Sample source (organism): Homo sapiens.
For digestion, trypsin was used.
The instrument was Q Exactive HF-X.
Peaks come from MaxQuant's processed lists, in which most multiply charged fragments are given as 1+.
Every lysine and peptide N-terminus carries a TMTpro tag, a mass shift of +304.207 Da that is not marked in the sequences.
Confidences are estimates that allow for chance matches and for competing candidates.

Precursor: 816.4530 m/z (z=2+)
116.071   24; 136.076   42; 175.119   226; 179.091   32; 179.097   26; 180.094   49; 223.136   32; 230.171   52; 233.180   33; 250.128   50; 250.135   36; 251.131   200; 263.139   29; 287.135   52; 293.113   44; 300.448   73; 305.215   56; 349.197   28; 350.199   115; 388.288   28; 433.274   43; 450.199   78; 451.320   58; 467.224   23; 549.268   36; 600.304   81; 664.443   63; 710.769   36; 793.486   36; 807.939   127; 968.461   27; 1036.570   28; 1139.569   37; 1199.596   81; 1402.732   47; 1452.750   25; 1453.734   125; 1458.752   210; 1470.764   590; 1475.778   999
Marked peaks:
451.320 y1
664.443 y3
793.486 y4
1036.570 y6
433.274 b1
968.461 b5
807.939 precursor-NH3(2+)
136.076 imm(Y)
305.215 tag ion
Interpretation: QYNEEGRK - 90%
Modifications: only the fixed ones; Chemical formula: C58[13C]14H116N16[15N]4O22; Error: -0.6 ppm; Matched intensity: 12%; Bonds covered: 5 of 7; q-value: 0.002; From protein: Heterogeneous nuclear ribonucleoprotein U-like protein 1 (HNRNPUL1, Q9BUJ2); Residues: 593-600; Precursor neutral mass: 1630.891 Da; Residues the ladder does not order: N3-E4, G6-R7